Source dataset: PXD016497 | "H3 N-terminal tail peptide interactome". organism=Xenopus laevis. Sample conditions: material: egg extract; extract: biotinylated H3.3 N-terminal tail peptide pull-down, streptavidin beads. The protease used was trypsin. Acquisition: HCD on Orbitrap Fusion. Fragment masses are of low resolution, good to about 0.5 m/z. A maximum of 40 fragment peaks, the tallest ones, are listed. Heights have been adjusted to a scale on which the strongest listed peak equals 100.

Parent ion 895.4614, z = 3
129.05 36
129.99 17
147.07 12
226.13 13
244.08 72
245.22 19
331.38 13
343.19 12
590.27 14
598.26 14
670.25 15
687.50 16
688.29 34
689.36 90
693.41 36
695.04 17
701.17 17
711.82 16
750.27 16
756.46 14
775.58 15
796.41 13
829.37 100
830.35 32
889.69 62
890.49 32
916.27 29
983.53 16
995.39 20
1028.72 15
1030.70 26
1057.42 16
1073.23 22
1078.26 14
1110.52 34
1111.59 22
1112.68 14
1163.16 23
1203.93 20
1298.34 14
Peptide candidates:
  QETTAEKQETQTAKPVEDEVVVPK, probability 90%
Modified residues: none
Share of listed intensity explained: 36%
Bonds covered: 7 of 23
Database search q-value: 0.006
From protein: Tacc3 protein (tacc3.L, A0JMR5)
Organism: Xenopus laevis
Fragment ions: {"y1-H2O": 129.05, "y1": 147.07, "y2-H2O": 226.13, "y2": 244.08, "y3": 343.19, "y16 3+": 590.27, "y6": 670.25, "b12 2+": 688.29, "prec-H2O 3+": 889.69, "b8": 916.27, "y9-H2O": 995.39, "y10": 1110.52, "y10 isotope": 1111.59}